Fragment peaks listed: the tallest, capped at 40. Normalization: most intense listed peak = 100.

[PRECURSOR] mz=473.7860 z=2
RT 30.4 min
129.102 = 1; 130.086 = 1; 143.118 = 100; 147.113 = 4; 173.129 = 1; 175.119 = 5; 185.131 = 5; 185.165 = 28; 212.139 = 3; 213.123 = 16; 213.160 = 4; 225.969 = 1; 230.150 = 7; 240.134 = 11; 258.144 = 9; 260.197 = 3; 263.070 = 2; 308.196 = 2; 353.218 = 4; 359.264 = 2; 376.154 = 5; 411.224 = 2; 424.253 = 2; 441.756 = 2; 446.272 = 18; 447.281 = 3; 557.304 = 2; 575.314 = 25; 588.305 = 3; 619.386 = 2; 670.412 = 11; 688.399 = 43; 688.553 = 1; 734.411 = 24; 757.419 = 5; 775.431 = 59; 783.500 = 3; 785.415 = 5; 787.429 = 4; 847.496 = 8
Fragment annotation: y1 147.113; y2 260.197; y3 359.264; y5 619.386; y6 734.411; y7 847.496; y7++ 424.253; b2 213.160; b5 588.305; y1-H2O 129.102; y1-NH3 130.086; y6-CH4SO 670.412; y7-CH4SO 783.500; b4-CH4SO 411.224; a2 185.165
Rank 1: VIDM[Oxidation]IVIK
Posterior probability: 0.99
Modified residues: oxidation on M4
Formula: C43H79N9O12S
Monoisotopic mass: 945.5569 Da
Cleavages seen: 6 of 7
Measured neutral mass: 945.557 Da
Order not shown by the fragments: M4-I5

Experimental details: This one is from Scophthalmus maximus. Sample conditions: material: liver lipid droplets; time: 48 hours post-injection; treatment: PBS injection (control). Digestion protease: trypsin. Note that the data were acquired on Q Exactive HF with HCD fragmentation.